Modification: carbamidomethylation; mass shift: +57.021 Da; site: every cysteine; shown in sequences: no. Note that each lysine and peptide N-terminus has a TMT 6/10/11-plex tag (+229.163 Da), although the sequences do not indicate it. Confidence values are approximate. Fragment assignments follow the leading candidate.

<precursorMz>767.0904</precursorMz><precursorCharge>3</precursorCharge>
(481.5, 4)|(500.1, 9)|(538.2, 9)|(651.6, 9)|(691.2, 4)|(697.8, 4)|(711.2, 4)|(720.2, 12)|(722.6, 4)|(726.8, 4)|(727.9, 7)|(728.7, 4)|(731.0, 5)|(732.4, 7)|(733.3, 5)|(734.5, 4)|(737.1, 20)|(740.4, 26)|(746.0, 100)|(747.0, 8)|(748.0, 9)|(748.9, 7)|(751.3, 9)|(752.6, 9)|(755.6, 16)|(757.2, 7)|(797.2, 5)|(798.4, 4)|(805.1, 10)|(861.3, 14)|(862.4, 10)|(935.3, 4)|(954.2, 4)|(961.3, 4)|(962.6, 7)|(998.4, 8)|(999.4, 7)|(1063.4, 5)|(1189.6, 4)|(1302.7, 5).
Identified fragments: 691.2 = y6; 861.3 = y8 +GI; 998.4 = y9 +H; 500.1 = y9^2+; 726.8 = y13^2+; 961.3 = b7; 651.6 = b10^2+ +LNL; 720.2 = b11^2+ +H; 805.1 = b13^2+ +GI; 999.4 = y9 13C
Proposed sequence: VLAGYNNLNLHGIAM(ox)NAIR, 0.90
Formula: C98[13C]4H168N29[15N]O28S; Monoisotopic mass: 2298.2470 Da; Precursor mass error: +1.0 ppm; Matched intensity: 20%; From protein: Peroxisomal acyl-coenzyme A oxidase 2 (Acox2, Q9QXD1); Residues: 109-127; Organism: Mus musculus; Residues whose order the peaks leave open: V1-N6, L8-L10, G12-I13, A14-R19

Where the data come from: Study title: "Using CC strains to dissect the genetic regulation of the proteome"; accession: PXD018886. Taxonomy: Mus musculus. Experimental condition: material: liver; strain: Collaborative Cross inbred strains (mixed); mixed: 10 Collaborative Cross mice of both sexes plus pooled reference channel. Protein digestion was performed with trypsin. Acquired on Orbitrap Fusion Lumos with CID. MS2 resolution: low (0.5 m/z tolerance).